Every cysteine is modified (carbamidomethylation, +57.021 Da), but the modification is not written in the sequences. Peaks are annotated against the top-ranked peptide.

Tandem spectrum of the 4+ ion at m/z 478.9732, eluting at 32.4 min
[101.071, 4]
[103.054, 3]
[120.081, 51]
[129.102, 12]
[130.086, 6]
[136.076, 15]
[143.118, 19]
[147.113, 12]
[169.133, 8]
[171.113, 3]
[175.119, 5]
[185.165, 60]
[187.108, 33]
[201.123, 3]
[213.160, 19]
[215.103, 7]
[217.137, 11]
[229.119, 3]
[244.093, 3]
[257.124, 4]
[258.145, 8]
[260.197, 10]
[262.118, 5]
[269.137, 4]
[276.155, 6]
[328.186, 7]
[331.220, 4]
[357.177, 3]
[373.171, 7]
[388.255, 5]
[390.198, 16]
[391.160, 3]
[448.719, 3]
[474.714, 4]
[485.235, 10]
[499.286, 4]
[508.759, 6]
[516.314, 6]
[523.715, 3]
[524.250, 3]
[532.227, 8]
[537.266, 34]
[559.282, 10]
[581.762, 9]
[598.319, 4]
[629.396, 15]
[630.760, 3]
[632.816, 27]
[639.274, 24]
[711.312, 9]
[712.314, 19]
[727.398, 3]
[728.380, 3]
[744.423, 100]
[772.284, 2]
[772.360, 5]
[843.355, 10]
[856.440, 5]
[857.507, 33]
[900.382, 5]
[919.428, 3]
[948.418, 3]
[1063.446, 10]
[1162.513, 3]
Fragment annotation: 147.113 y1 +K, 276.155 y2 +E, 390.198 y3 +N, 537.266 y4 +F, 269.137 y4++, 215.103 b2 +DV, 772.360 b6, 919.428 b7 +F, 524.250 b8++ +Q, 1162.513 b9 +D, 581.762 b9++, 639.274 b10++ +D, 129.102 y1-H2O, 130.086 y1-NH3, 258.145 y2-H2O, 373.171 y3-NH3, 630.760 b10-NH3++, 187.108 a2, 474.714 precursor-NH3++++, 391.160 internal-FQD, 101.071 Imm-Q, 120.081 Imm-F, 136.076 Imm-Y
Assignment: DVYKEHFQDDVFNEK (confidence 0.99)
Modifications: none
Molecular formula: C86H121N21O29
Calculated monoisotopic mass: 1911.8639 Da
Matched intensity: 37%
From protein: Nicotinamide phosphoribosyltransferase (NAMPT, P43490)
Measured neutral mass: 1911.864 Da
Likely also present: VLDLQQIK (2+, m/z 478.79): 213.160 b2, 260.197 y2, 328.186 b3, 388.255 y3, 516.314 y4, 629.396 y5, 744.423 y6, 857.507 y7

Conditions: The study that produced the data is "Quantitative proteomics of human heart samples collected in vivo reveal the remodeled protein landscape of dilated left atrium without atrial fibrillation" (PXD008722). This one is from Homo sapiens. Recorded for this sample: material: right atrium biopsy; clinical group: mitral valve regurgitation; fraction: 8. Cleavage enzyme: trypsin. Run on Q Exactive, fragmented with HCD.